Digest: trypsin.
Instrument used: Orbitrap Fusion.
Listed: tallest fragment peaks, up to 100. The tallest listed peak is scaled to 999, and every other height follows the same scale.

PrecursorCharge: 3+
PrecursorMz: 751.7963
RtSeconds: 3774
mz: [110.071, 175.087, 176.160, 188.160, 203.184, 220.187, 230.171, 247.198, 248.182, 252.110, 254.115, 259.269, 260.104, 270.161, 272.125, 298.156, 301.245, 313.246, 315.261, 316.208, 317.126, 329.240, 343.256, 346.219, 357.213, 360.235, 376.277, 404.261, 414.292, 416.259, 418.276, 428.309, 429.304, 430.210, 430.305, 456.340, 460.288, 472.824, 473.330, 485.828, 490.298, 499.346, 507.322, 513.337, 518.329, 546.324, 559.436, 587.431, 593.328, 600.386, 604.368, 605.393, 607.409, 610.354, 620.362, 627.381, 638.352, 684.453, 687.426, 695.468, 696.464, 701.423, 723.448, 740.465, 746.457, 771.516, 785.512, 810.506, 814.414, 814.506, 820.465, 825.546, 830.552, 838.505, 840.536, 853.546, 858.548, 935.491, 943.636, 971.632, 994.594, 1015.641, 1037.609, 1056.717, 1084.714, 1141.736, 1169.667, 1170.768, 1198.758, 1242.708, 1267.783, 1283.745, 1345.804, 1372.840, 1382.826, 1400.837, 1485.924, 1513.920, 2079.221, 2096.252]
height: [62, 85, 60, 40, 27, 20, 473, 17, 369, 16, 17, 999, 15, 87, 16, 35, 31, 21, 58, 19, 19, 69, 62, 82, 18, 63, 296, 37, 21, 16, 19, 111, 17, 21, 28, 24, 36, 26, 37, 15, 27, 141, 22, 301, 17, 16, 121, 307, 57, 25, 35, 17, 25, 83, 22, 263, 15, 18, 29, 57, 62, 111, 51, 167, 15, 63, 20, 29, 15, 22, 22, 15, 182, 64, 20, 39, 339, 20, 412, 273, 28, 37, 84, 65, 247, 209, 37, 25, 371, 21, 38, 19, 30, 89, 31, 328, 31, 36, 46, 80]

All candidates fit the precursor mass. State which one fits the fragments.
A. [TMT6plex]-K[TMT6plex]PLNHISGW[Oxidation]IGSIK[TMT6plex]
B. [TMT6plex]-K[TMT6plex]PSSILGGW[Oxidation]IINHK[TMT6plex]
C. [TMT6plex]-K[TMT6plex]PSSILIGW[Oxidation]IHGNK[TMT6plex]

B; [TMT6plex]-K[TMT6plex]PSSILGGW[Oxidation]IINHK[TMT6plex].

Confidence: 90%
Fragment ions: tag ion 230.17 | a5 943.64 | b8 1198.76 | b4 858.55 | b9 1400.84 | b1 587.43 | y2 513.34 | y1 376.28 | b5 971.63 | y3 627.38 | b6 1084.71 | b7 1141.74 | a4 830.55 | y4 740.47 | a1 559.44 | a9 1372.84 | y3-17 610.35 | a6 1056.72 | b3 771.52 | imm(H) 110.07 | y5 853.55 | y8 1169.67 | b10 1513.92 | a10 1485.92 | b9-18 1382.83 | a8 1170.77 | int(LGGW[Oxidation]) 430.21 | b4-18 840.54 | int(GGW[Oxidation]) 317.13 | int(PSS-18) 254.12 | int(PSS) 272.13 | int(NH) 252.11 | int(GW[Oxidation]) 260.10